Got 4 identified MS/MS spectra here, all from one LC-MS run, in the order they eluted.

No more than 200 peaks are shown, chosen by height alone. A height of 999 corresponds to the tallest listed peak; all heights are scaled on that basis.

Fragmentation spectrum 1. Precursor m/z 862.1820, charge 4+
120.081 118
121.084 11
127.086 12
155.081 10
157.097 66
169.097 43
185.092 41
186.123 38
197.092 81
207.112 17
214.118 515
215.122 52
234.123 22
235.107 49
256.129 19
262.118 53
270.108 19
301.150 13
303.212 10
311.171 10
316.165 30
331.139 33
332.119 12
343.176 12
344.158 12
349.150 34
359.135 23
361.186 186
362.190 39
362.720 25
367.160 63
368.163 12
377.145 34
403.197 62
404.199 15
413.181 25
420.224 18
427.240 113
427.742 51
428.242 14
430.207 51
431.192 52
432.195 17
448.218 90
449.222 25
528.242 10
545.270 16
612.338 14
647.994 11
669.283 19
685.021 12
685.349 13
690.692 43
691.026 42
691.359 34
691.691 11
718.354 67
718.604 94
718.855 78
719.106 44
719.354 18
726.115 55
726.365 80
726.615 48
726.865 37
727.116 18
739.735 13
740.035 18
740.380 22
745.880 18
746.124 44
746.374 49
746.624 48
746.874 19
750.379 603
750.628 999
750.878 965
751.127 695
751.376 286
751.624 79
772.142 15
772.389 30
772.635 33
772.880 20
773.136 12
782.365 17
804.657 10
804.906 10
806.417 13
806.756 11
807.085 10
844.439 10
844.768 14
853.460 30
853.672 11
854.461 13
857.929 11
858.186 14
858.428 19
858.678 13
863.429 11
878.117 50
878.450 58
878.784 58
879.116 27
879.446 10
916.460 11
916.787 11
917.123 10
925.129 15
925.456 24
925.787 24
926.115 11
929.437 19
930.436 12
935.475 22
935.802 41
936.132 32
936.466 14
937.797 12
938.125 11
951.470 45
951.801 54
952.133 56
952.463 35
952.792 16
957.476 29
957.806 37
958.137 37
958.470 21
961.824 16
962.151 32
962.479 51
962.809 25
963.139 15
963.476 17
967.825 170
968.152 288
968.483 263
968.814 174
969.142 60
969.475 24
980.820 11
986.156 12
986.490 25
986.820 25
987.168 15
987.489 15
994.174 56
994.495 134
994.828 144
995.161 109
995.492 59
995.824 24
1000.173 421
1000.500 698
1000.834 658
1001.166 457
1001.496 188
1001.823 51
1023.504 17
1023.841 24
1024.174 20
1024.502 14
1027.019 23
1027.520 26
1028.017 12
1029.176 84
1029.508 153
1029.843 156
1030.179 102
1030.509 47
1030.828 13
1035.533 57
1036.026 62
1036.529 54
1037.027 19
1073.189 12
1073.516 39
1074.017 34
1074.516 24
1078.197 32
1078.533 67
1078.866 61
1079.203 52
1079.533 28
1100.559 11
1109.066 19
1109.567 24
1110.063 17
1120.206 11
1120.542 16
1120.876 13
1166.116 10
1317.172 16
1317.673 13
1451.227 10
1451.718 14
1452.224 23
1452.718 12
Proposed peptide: VNFSPPGDTNSLFPGTWYLERVDEQHRRK
Posterior probability: 0.99
Lower-ranked matches: none
Peak identities: 120.081 = imm(F) | 121.084 = imm(F) isotope | 186.123 = a2 | 197.092 = b2-17 | 214.118 = b2 | 215.122 = b2 isotope | 256.129 = int PGT | 270.108 = int PGD | 303.212 = y2 | 331.139 = int NFS-18 | 343.176 = b3-18 | 344.158 = b3-17 | 349.150 = int NFS | 361.186 = b3 | 362.190 = b3 isotope | 362.720 = y5^2+ | 367.160 = int PPGD | 368.163 = int PPGD isotope | 403.197 = int FPGT | 404.199 = int FPGT isotope | 420.224 = a4 | 427.240 = y6^2+ | 427.742 = y6^2+ isotope | 428.242 = y6^2+ 2nd isotope | 430.207 = b4-18 | 431.192 = b4-17 | 432.195 = b4-17 isotope | 448.218 = b4 | 449.222 = b4 isotope | 528.242 = b5-17 | 545.270 = b5 | 612.338 = y9^2+ | 690.692 = y16^3+ | 691.026 = y16^3+ isotope | 691.359 = y16^3+ 2nd isotope | 691.691 = y16^3+ 3rd isotope | 718.354 = int PGTWYL | 806.417 = y19^3+ | 806.756 = y19^3+ isotope | 807.085 = y19^3+ 2nd isotope | 844.439 = y20^3+ | 844.768 = y20^3+ isotope | 857.929 = p-17^4+ | 858.186 = p-17^4+ isotope | 878.117 = y21^3+ | 878.450 = y21^3+ isotope | 878.784 = y21^3+ 2nd isotope | 879.116 = y21^3+ 3rd isotope | 916.460 = y22^3+ | 916.787 = y22^3+ isotope | 917.123 = y22^3+ 2nd isotope | 935.475 = y23^3+ | 935.802 = y23^3+ isotope | 936.132 = y23^3+ 2nd isotope | 936.466 = y23^3+ 3rd isotope | 951.470 = y7-17 | 967.825 = y24^3+ | 968.152 = y24^3+ isotope | 968.483 = y24^3+ 2nd isotope | 968.814 = y24^3+ 3rd isotope | 1000.173 = y25^3+ | 1000.500 = y25^3+ isotope | 1000.834 = y25^3+ 2nd isotope | 1001.166 = y25^3+ 3rd isotope | 1027.019 = y16-17^2+ | 1027.520 = y16-17^2+ isotope | 1028.017 = y16-17^2+ 2nd isotope | 1029.176 = y26^3+ | 1029.508 = y26^3+ isotope | 1029.843 = y26^3+ 2nd isotope | 1030.179 = y26^3+ 3rd isotope | 1035.533 = y16^2+ | 1036.026 = y16^2+ isotope | 1036.529 = y16^2+ 2nd isotope | 1037.027 = y16^2+ 3rd isotope | 1078.197 = y27^3+ | 1078.533 = y27^3+ isotope | 1078.866 = y27^3+ 2nd isotope | 1079.203 = y27^3+ 3rd isotope | 1100.559 = y17-17^2+ | 1109.066 = y17^2+ | 1109.567 = y17^2+ isotope | 1110.063 = y17^2+ 2nd isotope | 1451.227 = y24^2+ | 1451.718 = y24^2+ isotope | 1452.224 = y24^2+ 2nd isotope | 1452.718 = y24^2+ 3rd isotope

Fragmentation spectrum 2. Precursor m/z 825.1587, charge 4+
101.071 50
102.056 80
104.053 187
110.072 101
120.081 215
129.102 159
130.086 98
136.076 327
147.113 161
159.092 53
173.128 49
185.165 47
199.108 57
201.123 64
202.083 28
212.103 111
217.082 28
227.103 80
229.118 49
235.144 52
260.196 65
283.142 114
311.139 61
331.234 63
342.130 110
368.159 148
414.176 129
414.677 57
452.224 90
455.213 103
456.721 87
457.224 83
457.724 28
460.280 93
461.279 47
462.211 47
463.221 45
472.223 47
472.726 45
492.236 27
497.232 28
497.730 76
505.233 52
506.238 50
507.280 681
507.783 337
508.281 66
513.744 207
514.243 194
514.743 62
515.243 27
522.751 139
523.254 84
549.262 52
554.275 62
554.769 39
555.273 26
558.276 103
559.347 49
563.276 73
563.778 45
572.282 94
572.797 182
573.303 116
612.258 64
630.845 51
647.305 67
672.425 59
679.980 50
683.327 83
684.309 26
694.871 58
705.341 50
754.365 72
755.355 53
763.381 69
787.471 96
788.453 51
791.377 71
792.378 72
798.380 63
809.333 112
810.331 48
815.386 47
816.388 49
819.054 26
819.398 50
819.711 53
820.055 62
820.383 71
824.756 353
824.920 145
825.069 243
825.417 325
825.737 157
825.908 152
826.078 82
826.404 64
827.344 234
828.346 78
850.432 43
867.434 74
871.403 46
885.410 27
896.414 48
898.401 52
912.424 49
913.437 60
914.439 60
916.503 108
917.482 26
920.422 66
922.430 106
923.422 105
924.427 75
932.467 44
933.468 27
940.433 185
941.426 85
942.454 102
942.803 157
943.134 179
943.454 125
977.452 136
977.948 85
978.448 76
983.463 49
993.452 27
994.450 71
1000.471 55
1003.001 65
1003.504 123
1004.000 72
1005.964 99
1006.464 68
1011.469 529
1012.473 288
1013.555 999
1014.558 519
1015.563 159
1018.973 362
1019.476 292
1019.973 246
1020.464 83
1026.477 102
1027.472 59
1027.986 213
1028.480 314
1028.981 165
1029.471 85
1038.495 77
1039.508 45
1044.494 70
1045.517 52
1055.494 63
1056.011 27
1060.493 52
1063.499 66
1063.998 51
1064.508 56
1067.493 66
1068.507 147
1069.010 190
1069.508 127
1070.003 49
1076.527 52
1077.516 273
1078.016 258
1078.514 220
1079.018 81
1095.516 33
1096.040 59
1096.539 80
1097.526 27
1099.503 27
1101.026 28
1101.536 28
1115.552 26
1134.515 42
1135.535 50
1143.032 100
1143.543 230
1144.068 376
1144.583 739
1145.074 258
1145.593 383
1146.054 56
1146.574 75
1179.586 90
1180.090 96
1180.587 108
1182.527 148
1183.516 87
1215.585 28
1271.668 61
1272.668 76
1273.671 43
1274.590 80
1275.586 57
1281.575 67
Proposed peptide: SNIHC[+57.0215]NTIAPNAGSRMTQTVMPEDLVEALK
Posterior probability: 0.99
Lower-ranked matches: none
Peak identities: 101.071 = imm(Q) | 102.056 = imm(E) | 104.053 = imm(M) | 110.072 = imm(H) | 129.102 = y1-18 | 130.086 = y1-17 | 147.113 = y1 | 173.128 = int TV-28 | 199.108 = int PE-28 | 201.123 = int TV | 202.083 = b2 | 212.103 = int PN | 227.103 = int PE | 229.118 = int DL | 260.196 = y2 | 283.142 = int APN | 331.234 = y3 | 342.130 = int PED | 414.176 = b7^2+ | 414.677 = b7^2+ isotope | 452.224 = b4 | 455.213 = int PEDL | 460.280 = y4 | 461.279 = y4 isotope | 462.211 = b8-17^2+ | 497.232 = b9-18^2+ | 497.730 = b9-17^2+ | 507.280 = y9^2+ | 507.783 = y9^2+ isotope | 508.281 = y9^2+ 2nd isotope | 554.769 = b10^2+ | 555.273 = b10^2+ isotope | 559.347 = y5 | 572.797 = y10^2+ | 573.303 = y10^2+ isotope | 612.258 = b5 | 647.305 = b12^2+ | 672.425 = y6 | 683.327 = int PEDLVE | 809.333 = b7-18 | 810.331 = b7-18 isotope | 827.344 = b7 | 828.346 = b7 isotope | 913.437 = b17^2+ | 916.503 = y8 | 922.430 = b8-18 | 940.433 = b8 | 977.452 = b18^2+ | 977.948 = b18^2+ isotope | 978.448 = b18^2+ 2nd isotope | 993.452 = b9-18 | 994.450 = b9-17 | 1003.001 = y18^2+ | 1003.504 = y18^2+ isotope | 1004.000 = y18^2+ 2nd isotope | 1011.469 = b9 | 1012.473 = b9 isotope | 1013.555 = y9 | 1014.558 = y9 isotope | 1015.563 = y9 2nd isotope | 1018.973 = b19-18^2+ | 1019.476 = b19-18^2+ isotope | 1019.973 = b19-18^2+ 2nd isotope | 1027.986 = b19^2+ | 1028.480 = b19^2+ isotope | 1028.981 = b19^2+ 2nd isotope | 1068.507 = b20-18^2+ | 1069.010 = b20-18^2+ isotope | 1069.508 = b20-18^2+ 2nd isotope | 1070.003 = b20-18^2+ 3rd isotope | 1077.516 = b20^2+ | 1078.016 = b20^2+ isotope | 1078.514 = b20^2+ 2nd isotope | 1079.018 = b20^2+ 3rd isotope | 1134.515 = b21-17^2+ | 1143.032 = b21^2+ | 1143.543 = b21^2+ isotope | 1144.068 = y21^2+ | 1144.583 = y10 | 1145.593 = y10 isotope | 1179.586 = y22^2+ | 1180.090 = y22^2+ isotope | 1180.587 = y22^2+ 2nd isotope

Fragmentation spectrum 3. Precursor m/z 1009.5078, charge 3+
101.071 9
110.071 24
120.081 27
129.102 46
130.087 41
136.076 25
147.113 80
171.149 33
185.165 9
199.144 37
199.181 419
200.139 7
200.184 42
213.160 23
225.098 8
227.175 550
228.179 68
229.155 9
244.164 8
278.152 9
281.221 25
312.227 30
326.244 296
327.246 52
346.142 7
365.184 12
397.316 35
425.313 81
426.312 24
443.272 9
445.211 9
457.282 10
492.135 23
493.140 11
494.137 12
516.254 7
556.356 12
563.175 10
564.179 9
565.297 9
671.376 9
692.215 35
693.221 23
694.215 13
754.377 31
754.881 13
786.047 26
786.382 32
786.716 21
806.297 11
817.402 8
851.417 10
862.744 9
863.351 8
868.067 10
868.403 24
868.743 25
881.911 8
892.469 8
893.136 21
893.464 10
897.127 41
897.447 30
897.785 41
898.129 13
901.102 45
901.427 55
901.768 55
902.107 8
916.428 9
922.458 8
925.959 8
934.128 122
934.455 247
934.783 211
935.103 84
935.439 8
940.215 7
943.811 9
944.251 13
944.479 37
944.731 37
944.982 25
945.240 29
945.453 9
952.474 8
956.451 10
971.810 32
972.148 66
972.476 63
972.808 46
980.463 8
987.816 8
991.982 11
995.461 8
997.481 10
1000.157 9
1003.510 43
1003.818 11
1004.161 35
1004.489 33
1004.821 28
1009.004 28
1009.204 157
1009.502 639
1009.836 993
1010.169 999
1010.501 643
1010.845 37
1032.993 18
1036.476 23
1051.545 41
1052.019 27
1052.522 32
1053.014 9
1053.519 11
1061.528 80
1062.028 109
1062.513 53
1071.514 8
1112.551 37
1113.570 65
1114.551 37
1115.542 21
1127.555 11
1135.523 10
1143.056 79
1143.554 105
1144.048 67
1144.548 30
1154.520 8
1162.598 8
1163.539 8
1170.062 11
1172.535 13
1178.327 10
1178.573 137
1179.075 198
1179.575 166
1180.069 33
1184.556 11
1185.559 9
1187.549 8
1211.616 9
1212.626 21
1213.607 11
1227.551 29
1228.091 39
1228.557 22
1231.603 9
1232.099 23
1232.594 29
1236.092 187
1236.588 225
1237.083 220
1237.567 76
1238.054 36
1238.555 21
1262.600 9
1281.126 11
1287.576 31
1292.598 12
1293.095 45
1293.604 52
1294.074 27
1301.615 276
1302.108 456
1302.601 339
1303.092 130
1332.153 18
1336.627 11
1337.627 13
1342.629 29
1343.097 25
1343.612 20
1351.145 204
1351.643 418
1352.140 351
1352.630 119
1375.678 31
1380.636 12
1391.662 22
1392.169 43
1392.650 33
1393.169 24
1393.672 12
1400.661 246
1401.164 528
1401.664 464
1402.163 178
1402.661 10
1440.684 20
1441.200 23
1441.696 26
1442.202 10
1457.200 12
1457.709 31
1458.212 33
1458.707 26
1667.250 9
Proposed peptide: IIVVMDAYGSELVERGQRC[+57.0215]GVEVTSMK
Posterior probability: 0.99
Lower-ranked matches: none
Peak identities: 101.071 = imm(Q) | 129.102 = y1-18 | 130.087 = y1-17 | 136.076 = imm(Y) | 147.113 = y1 | 171.149 = int VV-28 | 185.165 = int IV-28 | 199.144 = int VV | 199.181 = a2 | 200.184 = a2 isotope | 213.160 = int IV | 227.175 = b2 | 228.179 = b2 isotope | 278.152 = y2 | 312.227 = int IVV | 326.244 = b3 | 327.246 = b3 isotope | 346.142 = int VMD | 365.184 = y3 | 397.316 = a4 | 425.313 = b4 | 426.312 = b4 isotope | 443.272 = int IVVM | 445.211 = int VVMD | 556.356 = b5 | 565.297 = y5 | 671.376 = b6 | 754.377 = y13^2+ | 754.881 = y13^2+ isotope | 901.102 = y24^3+ | 922.458 = b17-17^2+ | 944.479 = b9-18 | 971.810 = y26^3+ | 972.148 = y26^3+ isotope | 972.476 = y26^3+ 2nd isotope | 972.808 = y26^3+ 3rd isotope | 1003.510 = p-18^3+ | 1003.818 = p-17^3+ | 1004.161 = p-17^3+ isotope | 1004.489 = p-17^3+ 2nd isotope | 1004.821 = p-17^3+ 3rd isotope | 1009.502 = p^3+ | 1009.836 = p^3+ isotope | 1010.169 = p^3+ 2nd isotope | 1010.501 = p^3+ 3rd isotope | 1032.993 = y18^2+ | 1061.528 = y19^2+ | 1062.028 = y19^2+ isotope | 1143.056 = y20^2+ | 1143.554 = y20^2+ isotope | 1144.048 = y20^2+ 2nd isotope | 1144.548 = y20^2+ 3rd isotope | 1170.062 = y21-17^2+ | 1178.573 = b11 | 1179.575 = b11 isotope | 1227.551 = y22-17^2+ | 1231.603 = b22^2+ | 1232.099 = b22^2+ isotope | 1232.594 = b22^2+ 2nd isotope | 1236.092 = y22^2+ | 1236.588 = y22^2+ isotope | 1237.083 = y22^2+ 2nd isotope | 1281.126 = b23^2+ | 1292.598 = y23-18^2+ | 1293.095 = y23-17^2+ | 1293.604 = y23-17^2+ isotope | 1301.615 = y23^2+ | 1302.108 = y23^2+ isotope | 1302.601 = y23^2+ 2nd isotope | 1303.092 = y23^2+ 3rd isotope | 1342.629 = y24-17^2+ | 1351.145 = y24^2+ | 1351.643 = y12 | 1391.662 = y25-18^2+ | 1392.169 = y25-17^2+ | 1400.661 = y25^2+ | 1401.164 = y25^2+ isotope | 1401.664 = y25^2+ 2nd isotope | 1402.163 = y25^2+ 3rd isotope | 1440.684 = b26^2+ | 1457.200 = y26^2+ | 1457.709 = y26^2+ isotope | 1458.212 = y26^2+ 2nd isotope | 1458.707 = y26^2+ 3rd isotope

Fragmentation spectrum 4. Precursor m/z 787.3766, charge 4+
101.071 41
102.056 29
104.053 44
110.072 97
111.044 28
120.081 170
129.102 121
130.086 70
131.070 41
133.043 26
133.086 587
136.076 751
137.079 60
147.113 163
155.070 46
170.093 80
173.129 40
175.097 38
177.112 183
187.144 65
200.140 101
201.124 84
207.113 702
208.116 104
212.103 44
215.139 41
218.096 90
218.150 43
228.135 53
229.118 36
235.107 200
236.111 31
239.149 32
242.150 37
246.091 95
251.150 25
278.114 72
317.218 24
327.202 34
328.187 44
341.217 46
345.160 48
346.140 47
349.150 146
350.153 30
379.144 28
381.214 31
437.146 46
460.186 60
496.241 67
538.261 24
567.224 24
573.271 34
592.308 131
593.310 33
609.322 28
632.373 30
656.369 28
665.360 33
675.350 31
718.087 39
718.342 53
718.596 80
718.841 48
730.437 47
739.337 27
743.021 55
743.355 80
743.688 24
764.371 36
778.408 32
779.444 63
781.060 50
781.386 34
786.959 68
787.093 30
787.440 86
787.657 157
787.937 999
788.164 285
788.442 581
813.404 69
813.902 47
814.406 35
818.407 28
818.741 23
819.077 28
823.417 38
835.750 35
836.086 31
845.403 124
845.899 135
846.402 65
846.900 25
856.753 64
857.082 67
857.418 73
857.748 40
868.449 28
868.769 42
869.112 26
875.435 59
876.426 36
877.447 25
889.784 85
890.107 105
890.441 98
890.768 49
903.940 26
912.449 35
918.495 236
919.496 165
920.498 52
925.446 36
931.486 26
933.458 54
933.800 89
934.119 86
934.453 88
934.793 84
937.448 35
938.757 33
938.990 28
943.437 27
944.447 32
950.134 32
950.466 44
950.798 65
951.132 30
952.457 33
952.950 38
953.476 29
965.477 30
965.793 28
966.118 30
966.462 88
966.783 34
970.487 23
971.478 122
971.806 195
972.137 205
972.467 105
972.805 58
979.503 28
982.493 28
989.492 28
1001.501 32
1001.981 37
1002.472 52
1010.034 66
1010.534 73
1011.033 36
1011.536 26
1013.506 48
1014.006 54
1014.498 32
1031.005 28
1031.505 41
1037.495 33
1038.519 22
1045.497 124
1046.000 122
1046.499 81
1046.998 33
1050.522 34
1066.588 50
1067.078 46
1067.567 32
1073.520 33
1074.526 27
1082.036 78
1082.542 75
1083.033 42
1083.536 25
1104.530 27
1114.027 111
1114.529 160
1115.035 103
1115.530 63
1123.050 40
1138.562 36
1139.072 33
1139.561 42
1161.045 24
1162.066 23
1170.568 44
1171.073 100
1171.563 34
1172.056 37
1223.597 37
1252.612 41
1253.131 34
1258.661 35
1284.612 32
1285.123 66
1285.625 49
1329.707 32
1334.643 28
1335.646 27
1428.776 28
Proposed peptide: AYNMVDIIHSVVDEREFFEIM[+15.9949]PNYAK
Posterior probability: 0.99
Lower-ranked matches: none
Peak identities: 102.056 = imm(E) | 104.053 = imm(M) | 110.072 = imm(H) | 120.081 = imm(F) | 129.102 = y1-18 | 130.086 = y1-17 | 136.076 = imm(Y) | 137.079 = imm(Y) isotope | 147.113 = y1 | 200.140 = y2-18 | 201.124 = y2-17 | 207.113 = a2 | 208.116 = a2 isotope | 212.103 = int PN | 218.096 = int NM-28 | 218.150 = y2 | 229.118 = int DI | 235.107 = b2 | 236.111 = b2 isotope | 246.091 = int NM | 251.150 = int IH | 278.114 = int YN | 328.187 = int VDI | 345.160 = int NMV | 349.150 = b3 | 350.153 = b3 isotope | 381.214 = y3 | 460.186 = int NMVD | 592.308 = y5 | 593.310 = y5 isotope | 675.350 = y6-64 | 739.337 = y6 | 743.021 = y18^3+ | 743.355 = y18^3+ isotope | 743.688 = y18^3+ 2nd isotope | 813.404 = y13-64^2+ | 813.902 = y13-64^2+ isotope | 814.406 = y13-64^2+ 2nd isotope | 818.407 = y20^3+ | 818.741 = y20^3+ isotope | 819.077 = y20^3+ 2nd isotope | 845.403 = y13^2+ | 845.899 = y13^2+ isotope | 846.402 = y13^2+ 2nd isotope | 846.900 = y13^2+ 3rd isotope | 856.753 = y21^3+ | 857.082 = y21^3+ isotope | 857.418 = y21^3+ 2nd isotope | 857.748 = y21^3+ 3rd isotope | 889.784 = y22^3+ | 933.458 = y23^3+ | 933.800 = y23^3+ isotope | 943.437 = y15-18^2+ | 952.457 = y15^2+ | 952.950 = y15^2+ isotope | 971.478 = y24^3+ | 971.806 = y24^3+ isotope | 972.137 = y24^3+ 2nd isotope | 972.467 = y24^3+ 3rd isotope | 1001.981 = y16^2+ | 1045.497 = y17^2+ | 1046.000 = y17^2+ isotope | 1046.499 = y17^2+ 2nd isotope | 1046.998 = y17^2+ 3rd isotope | 1114.027 = y18^2+ | 1114.529 = y18^2+ isotope | 1115.035 = y18^2+ 2nd isotope | 1115.530 = y18^2+ 3rd isotope | 1162.066 = y19-17^2+ | 1170.568 = y19^2+ | 1171.073 = y19^2+ isotope

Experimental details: The sample derives from Homo sapiens. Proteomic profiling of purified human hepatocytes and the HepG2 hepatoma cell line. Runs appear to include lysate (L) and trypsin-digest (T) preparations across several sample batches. Experimental condition: method: Q Exactive, LC-MS/MS. The digestion used trypsin. Which fragmentation method? HCD.